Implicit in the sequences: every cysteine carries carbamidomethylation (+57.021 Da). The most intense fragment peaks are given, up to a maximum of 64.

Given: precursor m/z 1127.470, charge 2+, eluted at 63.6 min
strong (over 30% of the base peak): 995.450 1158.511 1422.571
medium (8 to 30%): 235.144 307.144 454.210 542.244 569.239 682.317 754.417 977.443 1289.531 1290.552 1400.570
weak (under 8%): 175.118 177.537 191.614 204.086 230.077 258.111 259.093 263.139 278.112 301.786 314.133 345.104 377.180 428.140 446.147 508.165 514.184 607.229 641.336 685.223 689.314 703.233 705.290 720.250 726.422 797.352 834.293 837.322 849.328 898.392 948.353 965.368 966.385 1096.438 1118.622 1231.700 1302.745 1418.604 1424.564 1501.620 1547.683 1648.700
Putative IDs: {"VYNDDTEQMYPTDLDFCK": "almost certain"}
Bonds covered: 13 of 17 | Source protein: TRUD domain-containing protein (SMACR_02190, A0A8S8ZRL7) | Protein's organism: Sordaria macrospora | Order taken from the database: V1-Y2, T6-E7, C17-K18
Peak assignments: 995.450 y8 | 1158.511 y9 | 454.210 y3 | 569.239 y4 | 1400.570 y11-NH3 | 682.317 y5 | 235.144 a2 | 307.144 y2 | 1289.531 y10 | 542.244 internal PTDLD | 977.443 y8-H2O | 263.139 b2 | 345.104 internal NDD | 230.077 internal ND | 797.352 y6 | 898.392 y7 | 689.314 internal PTDLDF | 837.322 b7 | 1096.438 b9 | 508.165 internal YNDD | 278.112 internal YN | 965.368 b8 | 377.180 b3 | 948.353 b8-NH3 | 446.147 internal NDDT | 607.229 b5 | 314.133 internal PTD

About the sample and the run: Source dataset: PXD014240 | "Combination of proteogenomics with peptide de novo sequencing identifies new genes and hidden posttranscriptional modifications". Taxon: Sordaria macrospora. Recorded for this sample: strain: R19027 (wild type); genotype: wild type; genome: PRJNA391581; material: mycelium; time: 7 days; medium: BMM liquid medium; method: trypsin digestion, pH 8. The sample was digested using trypsin.